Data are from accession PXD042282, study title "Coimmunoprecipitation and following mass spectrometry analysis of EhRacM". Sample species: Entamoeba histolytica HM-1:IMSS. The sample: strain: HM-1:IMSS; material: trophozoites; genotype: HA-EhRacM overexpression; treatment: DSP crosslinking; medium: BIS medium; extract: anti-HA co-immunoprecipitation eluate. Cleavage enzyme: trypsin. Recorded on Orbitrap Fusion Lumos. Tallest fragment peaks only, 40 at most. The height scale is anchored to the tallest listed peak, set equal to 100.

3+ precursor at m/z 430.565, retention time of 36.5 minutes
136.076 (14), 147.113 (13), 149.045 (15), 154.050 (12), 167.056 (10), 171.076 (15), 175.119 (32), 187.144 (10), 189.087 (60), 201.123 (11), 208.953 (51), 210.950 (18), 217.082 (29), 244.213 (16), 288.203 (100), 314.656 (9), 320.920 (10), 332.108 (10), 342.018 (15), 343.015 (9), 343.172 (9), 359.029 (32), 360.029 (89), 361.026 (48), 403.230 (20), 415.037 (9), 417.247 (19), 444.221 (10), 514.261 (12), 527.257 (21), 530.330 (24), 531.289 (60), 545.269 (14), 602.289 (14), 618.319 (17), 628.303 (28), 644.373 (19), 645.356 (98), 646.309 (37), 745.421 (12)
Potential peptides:
* RGETTTIQDLR - 0.99
Calculated mass: 1288.6735 Da
Bond coverage: 8 of 10
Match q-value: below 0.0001
From protein: Calcium-regulated actin-bundling protein C-terminal domain-containing protein (EHI_103860, C4LVM8)
Organism: Entamoeba histolytica
Neutral mass: 1288.673 Da
Order not fixed by the main ion series: R1-E3
Identified fragments: 175.12 [y1] | 288.20 [y2] | 403.23 [y3] | 531.29 [y4] | 644.37 [y5] | 745.42 [y6] | 343.17 [b3] | 444.22 [b4] | 545.27 [b5] | 646.31 [b6] | 514.26 [y4-NH3] | 527.26 [b5-H2O] | 628.30 [b6-H2O] | 314.66 [b6-H2O(2+)] | 618.32 [a6]
Further peaks fit a co-eluting peptide: SEDIEIR [z=2] - 217.08 [b2] | 332.11 [b3] | 417.25 [y3] | 530.33 [y4] | 645.36 [y5]